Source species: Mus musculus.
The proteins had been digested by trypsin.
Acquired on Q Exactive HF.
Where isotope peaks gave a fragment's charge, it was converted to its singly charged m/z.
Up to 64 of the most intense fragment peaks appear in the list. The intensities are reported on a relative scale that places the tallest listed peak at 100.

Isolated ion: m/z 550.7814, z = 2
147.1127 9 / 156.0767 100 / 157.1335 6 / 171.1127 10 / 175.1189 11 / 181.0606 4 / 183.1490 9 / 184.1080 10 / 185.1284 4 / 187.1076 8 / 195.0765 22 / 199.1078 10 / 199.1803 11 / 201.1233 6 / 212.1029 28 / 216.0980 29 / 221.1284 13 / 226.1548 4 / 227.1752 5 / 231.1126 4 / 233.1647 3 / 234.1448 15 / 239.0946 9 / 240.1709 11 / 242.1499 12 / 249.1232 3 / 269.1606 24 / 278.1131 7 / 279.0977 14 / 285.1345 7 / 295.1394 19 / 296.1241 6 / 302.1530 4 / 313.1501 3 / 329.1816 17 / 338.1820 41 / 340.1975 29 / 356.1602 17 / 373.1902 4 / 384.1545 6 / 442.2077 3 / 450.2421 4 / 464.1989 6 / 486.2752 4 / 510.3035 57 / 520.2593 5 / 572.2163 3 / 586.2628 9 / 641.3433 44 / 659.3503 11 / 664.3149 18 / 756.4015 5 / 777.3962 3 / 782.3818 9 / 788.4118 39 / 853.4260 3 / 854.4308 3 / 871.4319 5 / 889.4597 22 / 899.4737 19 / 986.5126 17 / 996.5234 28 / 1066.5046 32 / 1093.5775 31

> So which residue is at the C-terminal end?
It is histidine (H).

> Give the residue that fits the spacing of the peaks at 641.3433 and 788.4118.
The gap amounts to 147.0685; the matching residue is phenylalanine (F) at residue mass 147.0684.

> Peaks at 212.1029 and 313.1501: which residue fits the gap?
The gap equals 101.0472 and corresponds to threonine (T), which has a residue mass of 101.0477.

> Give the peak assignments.
  156.0767 y1
  269.1606 y2
  340.1975 y3
  510.3035 y5
  641.3433 y6
  788.4118 y7
  889.4597 y8
  986.5126 y9
  212.1029 b2
  313.1501 b3
  195.0765 b2-NH3
  295.1394 b3-H2O
  296.1241 b3-NH3
  442.2077 b4-H2O
  184.1080 a2
  157.1335 LA-CO internal
  171.1127 GL internal
  185.1284 LA internal
  199.1078 PT internal
  221.1284 TF-CO internal
  231.1126 TF-H2O internal
  242.1499 GLA internal
  249.1232 TF internal
  302.1530 MGL internal
  373.1902 MGLA internal

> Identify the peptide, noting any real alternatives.
1) NPTFMGLALH (prob. 99%)

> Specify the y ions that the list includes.
y1, y2, y3, y5, y6, y7, y8 and y9.